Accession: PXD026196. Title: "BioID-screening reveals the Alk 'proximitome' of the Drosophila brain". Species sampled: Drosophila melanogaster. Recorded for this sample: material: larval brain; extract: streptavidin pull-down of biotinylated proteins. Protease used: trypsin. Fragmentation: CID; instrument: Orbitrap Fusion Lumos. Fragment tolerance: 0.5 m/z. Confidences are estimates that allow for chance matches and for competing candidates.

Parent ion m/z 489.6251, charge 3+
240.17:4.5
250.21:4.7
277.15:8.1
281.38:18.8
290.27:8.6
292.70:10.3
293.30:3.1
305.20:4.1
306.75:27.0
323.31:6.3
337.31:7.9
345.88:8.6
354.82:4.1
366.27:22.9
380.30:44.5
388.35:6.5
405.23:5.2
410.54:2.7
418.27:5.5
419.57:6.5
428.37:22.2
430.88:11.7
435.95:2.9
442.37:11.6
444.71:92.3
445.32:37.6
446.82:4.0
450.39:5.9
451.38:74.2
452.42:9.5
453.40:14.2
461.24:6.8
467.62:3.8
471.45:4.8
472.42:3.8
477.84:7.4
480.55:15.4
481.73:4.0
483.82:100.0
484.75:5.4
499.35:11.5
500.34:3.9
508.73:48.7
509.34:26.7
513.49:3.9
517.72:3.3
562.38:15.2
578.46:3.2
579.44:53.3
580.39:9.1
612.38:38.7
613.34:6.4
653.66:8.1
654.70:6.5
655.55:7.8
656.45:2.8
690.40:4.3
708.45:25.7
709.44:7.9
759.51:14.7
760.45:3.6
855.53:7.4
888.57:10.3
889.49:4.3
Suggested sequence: [TMTpro]-HGLFEQK[TMTpro]
Chance of being right: 98%
Alternatives: none
Elemental formula: C55[13C]14H109N13[15N]4O17
Bond coverage: 6 of 6
From protein: 40S ribosomal protein S24 (RpS24, Q9W229)
Position in protein: 95-101
Species: Drosophila melanogaster
Measured neutral mass: 1465.853 Da
Peak annotations: b2^2 at 250.21, y2^2 at 290.27, b3^2 at 306.75, b4^2 at 380.30, y4^2 at 428.37, b1 at 442.37, b5^2 at 444.71, y1 at 451.38, y1 iso1 at 452.42, parent-H2O^3 at 483.82, b2 at 499.35, b2 iso1 at 500.34, b6^2 at 508.73, y6^2 at 513.49, y2-NH3 at 562.38, y2 at 579.44, y2 iso1 at 580.39, b3 at 612.38, b3 iso1 at 613.34, y3 at 708.45, y3 iso1 at 709.44, b4 at 759.51, b4 iso1 at 760.45, y4 at 855.53, b5 at 888.57, b5 iso1 at 889.49